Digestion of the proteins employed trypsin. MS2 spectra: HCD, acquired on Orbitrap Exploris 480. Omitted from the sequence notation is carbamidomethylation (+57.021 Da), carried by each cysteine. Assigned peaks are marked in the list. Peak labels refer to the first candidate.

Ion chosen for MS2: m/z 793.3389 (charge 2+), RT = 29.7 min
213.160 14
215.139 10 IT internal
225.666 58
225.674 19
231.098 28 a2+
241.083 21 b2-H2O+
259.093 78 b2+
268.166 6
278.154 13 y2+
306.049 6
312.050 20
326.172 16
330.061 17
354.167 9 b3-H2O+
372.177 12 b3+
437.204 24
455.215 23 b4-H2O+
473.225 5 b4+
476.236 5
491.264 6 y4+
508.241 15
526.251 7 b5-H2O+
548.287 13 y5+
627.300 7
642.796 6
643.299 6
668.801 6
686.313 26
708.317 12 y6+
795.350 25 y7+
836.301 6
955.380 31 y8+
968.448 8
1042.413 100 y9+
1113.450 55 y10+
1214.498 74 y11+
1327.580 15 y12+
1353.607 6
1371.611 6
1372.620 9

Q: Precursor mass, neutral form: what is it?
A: M = (m/z − 1.00728) × 2 = 1584.663 Da.

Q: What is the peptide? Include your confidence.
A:
1. EEITASCSCGNVMK: almost certain

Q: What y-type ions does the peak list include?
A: y2, y4, y5, y6, y7, y8, y9, y10, y11 and y12.

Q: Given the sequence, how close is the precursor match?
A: Calculated m/z: 793.3364; error: +3.2 ppm.